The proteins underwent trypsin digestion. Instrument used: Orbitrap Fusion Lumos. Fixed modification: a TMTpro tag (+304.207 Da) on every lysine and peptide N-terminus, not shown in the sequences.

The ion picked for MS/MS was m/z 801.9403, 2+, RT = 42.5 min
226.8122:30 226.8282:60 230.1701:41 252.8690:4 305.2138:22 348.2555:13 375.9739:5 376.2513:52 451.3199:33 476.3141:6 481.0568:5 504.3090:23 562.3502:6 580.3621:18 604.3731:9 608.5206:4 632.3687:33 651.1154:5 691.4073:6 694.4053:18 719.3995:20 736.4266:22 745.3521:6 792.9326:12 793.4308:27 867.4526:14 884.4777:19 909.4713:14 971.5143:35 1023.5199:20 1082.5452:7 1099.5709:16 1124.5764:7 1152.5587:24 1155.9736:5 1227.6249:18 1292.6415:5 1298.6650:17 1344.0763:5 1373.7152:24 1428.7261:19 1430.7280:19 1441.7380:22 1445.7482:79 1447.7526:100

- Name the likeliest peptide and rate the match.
  1) AQQSW[Trp->Kynurenin]NEK	0.90

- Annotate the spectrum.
  376.2513 is b1, 971.5143 is y5, 451.3199 is y1, 632.3687 is b3, 793.4308 is p-NH3++, 1152.5587 is b7, 504.3090 is b2, 305.2138 is whole tag, 1023.5199 is b6, 719.3995 is b4, 884.4777 is y4, 694.4053 is y3, 580.3621 is y2, 1227.6249 is y7, 1099.5709 is y6, 867.4526 is y4-NH3, 909.4713 is b5, 348.2555 is a1, 792.9326 is p-H2O++, 604.3731 is a3, 1082.5452 is y6-NH3, 562.3502 is y2-H2O, 691.4073 is a4, 476.3141 is a2

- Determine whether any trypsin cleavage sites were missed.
  No missed sites.

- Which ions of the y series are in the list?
  y1, y2, y3, y4, y5, y6 and y7.

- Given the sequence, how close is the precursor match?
  The calculated m/z comes out at 801.9402, for an error of +0.1 ppm.

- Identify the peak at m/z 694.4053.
  Ion: y3. m/z: 694.4053. Corresponds to the last 3 residues (NEK), charge 1+.